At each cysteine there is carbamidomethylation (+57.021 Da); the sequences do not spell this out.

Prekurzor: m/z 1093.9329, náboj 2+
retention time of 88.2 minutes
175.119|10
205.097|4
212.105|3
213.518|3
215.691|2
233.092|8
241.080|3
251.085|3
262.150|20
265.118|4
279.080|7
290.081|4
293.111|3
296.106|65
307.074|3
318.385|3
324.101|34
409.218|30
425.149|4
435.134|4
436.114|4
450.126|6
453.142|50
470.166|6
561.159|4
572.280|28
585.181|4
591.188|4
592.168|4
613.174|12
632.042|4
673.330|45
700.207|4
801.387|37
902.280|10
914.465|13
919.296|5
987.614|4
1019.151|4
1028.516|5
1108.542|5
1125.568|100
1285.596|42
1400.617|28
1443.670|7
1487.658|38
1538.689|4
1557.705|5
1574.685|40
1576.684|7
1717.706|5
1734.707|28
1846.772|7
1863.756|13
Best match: CYECSSDCPNLQTYFSR (near certain)
Mods: only the fixed ones
Calculated mass: 2185.8503 Da
Backbone bonds with an ion: 15 of 16
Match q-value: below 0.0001
Observed mass: 2185.851 Da
Order not shown by the fragments: C1-Y2
Annotation: y(1) (175.12), int PN (212.11), y(2) (262.15), int TY (265.12), int EC (290.08), int YE (293.11), a(2) (296.11), b(2) (324.10), y(3) (409.22), a(3) (425.15), b(3)-18 (435.13), int CSSD (450.13), b(3) (453.14), y(4) (572.28), a(4) (585.18), b(4) (613.17), y(5) (673.33), b(5) (700.21), y(6) (801.39), y(7) (914.47), y(8) (1028.52), y(9)-17 (1108.54), y(9) (1125.57), y(10) (1285.60), y(11) (1400.62), y(12) (1487.66), y(13) (1574.69), y(14)-17 (1717.71), y(14) (1734.71), y(15) (1863.76)

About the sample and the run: Species: Mus musculus. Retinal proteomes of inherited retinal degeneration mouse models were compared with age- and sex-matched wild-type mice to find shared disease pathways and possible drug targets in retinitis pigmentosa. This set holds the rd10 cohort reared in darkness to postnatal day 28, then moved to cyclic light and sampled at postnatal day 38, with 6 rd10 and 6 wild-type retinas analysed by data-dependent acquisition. Experimental condition: material: retina; genotype: Pde6b rd10 homozygous; health: retinitis pigmentosa model; time: postnatal day 38; setting: dark rearing to postnatal day 28, then cyclic light rearing for 9 days; sex: male. Protease used: trypsin. Acquisition: HCD on Q Exactive.